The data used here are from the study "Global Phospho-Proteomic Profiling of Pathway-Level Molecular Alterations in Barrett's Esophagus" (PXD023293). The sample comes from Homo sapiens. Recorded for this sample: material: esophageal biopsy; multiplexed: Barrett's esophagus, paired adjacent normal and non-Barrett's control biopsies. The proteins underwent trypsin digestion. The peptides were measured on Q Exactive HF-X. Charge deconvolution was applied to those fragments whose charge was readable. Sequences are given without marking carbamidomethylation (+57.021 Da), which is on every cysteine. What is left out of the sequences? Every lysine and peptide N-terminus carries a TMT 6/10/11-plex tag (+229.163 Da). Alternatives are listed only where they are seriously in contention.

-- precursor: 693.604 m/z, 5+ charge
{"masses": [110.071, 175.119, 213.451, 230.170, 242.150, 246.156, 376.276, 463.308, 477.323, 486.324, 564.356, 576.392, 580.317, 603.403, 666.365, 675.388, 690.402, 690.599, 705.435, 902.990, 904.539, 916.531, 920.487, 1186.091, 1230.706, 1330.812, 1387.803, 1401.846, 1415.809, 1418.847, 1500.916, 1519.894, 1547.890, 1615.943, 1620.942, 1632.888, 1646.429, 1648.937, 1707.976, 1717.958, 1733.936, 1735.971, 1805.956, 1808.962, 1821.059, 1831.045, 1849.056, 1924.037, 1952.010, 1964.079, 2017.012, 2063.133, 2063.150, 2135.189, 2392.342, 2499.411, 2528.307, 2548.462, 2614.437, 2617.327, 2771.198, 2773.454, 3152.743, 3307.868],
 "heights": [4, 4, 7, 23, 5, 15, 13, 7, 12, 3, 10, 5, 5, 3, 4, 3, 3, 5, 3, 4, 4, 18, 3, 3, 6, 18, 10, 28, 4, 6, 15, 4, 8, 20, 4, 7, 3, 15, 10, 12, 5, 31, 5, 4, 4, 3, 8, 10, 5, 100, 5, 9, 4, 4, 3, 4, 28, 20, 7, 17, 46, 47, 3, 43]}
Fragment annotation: cleaved tag at 230.170; y1 at 376.276; y2 at 477.323; int(AGK) at 486.324; y3 at 576.392; y4 at 705.435; y6 at 916.531; y8 at 1330.812; y9 at 1401.846; b6 at 1418.847; y10 at 1500.916; a7 at 1519.894; b7 at 1547.890; y11 at 1615.943; a8 at 1620.942; b8 at 1648.937; a9 at 1707.976; b9-H2O at 1717.958; b9 at 1735.971; a10 at 1821.059; b10-H2O at 1831.045; b10 at 1849.056; b11 at 1964.079; b12 at 2063.150; b15 at 2548.462
Peptide call: KESKEEETSIDVAGKPNEVTK
Match confidence: 0.99
Molecular formula: C137[13C]20H264N31[15N]5O49; Theoretical neutral mass: 3462.9796 Da; Bond coverage: 13 of 20; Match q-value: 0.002; From protein: Monocarboxylate transporter 1 (SLC16A1, P53985); Observed mass: 3462.984 Da; Residues whose order the peaks leave open: K1-E6, G14-K15, P16-N17